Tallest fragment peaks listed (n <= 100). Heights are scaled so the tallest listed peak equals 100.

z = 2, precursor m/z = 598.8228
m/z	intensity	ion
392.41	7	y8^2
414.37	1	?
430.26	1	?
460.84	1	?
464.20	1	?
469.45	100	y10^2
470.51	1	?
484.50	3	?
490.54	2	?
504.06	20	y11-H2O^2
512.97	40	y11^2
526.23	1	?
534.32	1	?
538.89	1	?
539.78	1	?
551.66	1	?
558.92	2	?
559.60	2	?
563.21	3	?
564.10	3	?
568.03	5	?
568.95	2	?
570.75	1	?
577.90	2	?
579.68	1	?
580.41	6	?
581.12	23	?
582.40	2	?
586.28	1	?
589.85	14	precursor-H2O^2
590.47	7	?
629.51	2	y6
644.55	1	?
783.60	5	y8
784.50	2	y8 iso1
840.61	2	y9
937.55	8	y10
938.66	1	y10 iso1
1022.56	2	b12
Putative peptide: ATSPGPGAQAAIR
Assignment confidence: confident, 99%
Other contenders: nothing close
Mods: none; Chemical formula: C50H85N17O17; Precursor mass error: +0.1 ppm; Intensity explained: 72%; Bonds covered: 6 of 12; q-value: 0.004; Measured neutral mass: 1195.631 Da

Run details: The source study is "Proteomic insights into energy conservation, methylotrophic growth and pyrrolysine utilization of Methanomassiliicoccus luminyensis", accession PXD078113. Sample species: Methanomassiliicoccus luminyensis B10. Sample conditions: strain: B10 (DSM 25720); material: cell pellet; medium: Mpt1 medium with 16.7 mM trimethylamine; setting: anoxic batch culture, H2/CO2 80:20, 37 °C, dark; time: early exponential growth phase; extract: whole-cell protein, SDS-PAGE in-gel digest. Proteolysis: trypsin. Instrument used: LTQ Orbitrap. Fragmentation used: CID. MS2 resolution: low (0.5 m/z tolerance).